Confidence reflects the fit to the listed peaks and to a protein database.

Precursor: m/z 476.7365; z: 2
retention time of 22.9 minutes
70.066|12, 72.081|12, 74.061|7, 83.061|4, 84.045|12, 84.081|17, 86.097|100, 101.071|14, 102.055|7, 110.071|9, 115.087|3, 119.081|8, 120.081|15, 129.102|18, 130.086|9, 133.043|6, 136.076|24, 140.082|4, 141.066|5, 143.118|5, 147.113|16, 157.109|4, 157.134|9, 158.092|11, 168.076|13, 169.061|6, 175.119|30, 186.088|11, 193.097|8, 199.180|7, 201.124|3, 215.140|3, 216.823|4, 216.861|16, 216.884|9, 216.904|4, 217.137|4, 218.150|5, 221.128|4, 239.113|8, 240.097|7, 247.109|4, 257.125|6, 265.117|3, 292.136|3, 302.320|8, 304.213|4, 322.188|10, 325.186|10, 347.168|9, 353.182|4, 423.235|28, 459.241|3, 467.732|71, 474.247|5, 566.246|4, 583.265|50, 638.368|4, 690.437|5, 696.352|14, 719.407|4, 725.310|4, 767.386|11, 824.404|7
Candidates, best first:
1) QGALC[+57.0215]TFR (prob. 99%)
Mods: carbamidomethylation on C5
Mass error: -1.2 ppm
Share of listed intensity explained: 60%
Bond coverage: 7 of 7
Protein's organism: Giardia duodenalis
Residues the ladder does not order: none
Ions assigned: Imm-T = 74.061 | Imm-Q-NH3 = 84.045 | Imm-L/I = 86.097 | a1 = 101.071 | Imm-F = 120.081 | Imm-C(cam) = 133.043 | y1-H2O = 157.109 | a2 = 158.092 | b2-H2O = 168.076 | b2-NH3 = 169.061 | y1 = 175.119 | b2 = 186.088 | b3-H2O = 239.113 | b3-NH3 = 240.097 | b3 = 257.125 | y4++ = 292.136 | y2 = 322.188 | b4-NH3 = 353.182 | y3 = 423.235 | precursor-H2O++ = 467.732 | y4 = 583.265 | y5 = 696.352 | y6 = 767.386 | y7 = 824.404

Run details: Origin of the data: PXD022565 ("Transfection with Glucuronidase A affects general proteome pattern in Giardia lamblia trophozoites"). Sample organism: Giardia duodenalis assemblage B. For digestion, trypsin was used. Peptides were fragmented with HCD and the spectra were recorded on Q Exactive HF.